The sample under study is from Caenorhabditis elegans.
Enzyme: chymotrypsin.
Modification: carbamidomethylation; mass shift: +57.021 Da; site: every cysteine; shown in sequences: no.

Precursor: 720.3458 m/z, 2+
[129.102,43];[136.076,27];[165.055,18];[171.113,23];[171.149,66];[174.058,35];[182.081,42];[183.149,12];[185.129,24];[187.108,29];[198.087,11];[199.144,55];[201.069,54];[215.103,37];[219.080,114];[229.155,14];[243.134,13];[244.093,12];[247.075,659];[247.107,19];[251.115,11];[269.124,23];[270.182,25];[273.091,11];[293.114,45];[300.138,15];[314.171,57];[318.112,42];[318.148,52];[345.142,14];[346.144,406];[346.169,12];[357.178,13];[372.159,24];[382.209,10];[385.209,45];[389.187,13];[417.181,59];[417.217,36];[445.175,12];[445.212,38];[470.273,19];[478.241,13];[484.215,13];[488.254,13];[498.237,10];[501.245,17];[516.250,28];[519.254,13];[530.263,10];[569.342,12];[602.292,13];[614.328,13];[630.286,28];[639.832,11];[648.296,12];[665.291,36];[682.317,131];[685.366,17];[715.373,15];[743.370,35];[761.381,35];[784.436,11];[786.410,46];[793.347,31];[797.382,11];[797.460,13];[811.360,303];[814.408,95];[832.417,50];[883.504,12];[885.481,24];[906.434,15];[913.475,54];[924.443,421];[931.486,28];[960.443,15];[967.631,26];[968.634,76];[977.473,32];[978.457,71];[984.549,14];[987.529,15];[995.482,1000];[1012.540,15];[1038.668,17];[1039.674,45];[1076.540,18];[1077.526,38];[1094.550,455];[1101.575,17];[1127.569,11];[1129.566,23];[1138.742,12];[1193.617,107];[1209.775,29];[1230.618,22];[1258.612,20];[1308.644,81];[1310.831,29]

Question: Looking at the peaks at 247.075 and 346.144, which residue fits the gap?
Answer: For a gap of 99.069, the match is valine (V), with residue mass 99.068.

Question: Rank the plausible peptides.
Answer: MDVVAIERTNEY
Confidence: 0.99

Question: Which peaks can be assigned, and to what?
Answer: imm Y 136.076; int(VA) 171.113; int(VV-CO) 171.149; y1 182.081; int(AI) 185.129; int(DV-CO) 187.108; int(VV) 199.144; int(DV) 215.103; a2 219.080; int(IE) 243.134; int(NE) 244.093; b2 247.075; int(VVA) 270.182; y2-H2O 293.114; int(DVV) 314.171; a3 318.148; int(TNE) 345.142; b3 346.144; int(DVVA) 385.209; a4 417.217; b4 445.212; int(AIER) 470.273; a5 488.254; int(ERTN) 501.245; b5 516.250; y5-NH3 665.291; y5 682.317; y6-H2O 793.347; y6 811.360; y7-H2O 906.434; y7 924.443; y8-H2O 977.473; y8-NH3 978.457; y8 995.482; y9-H2O 1076.540; y9-NH3 1077.526; y9 1094.550; a10 1101.575; b10 1129.566; y10 1193.617; a11 1230.618; b11 1258.612; y11 1308.644

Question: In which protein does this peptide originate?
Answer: Small ribosomal subunit protein eS4 (rps-4, Q9N3X2), residues 86 to 97.

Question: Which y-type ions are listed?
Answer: y1, y5, y6, y7, y8, y9, y10 and y11.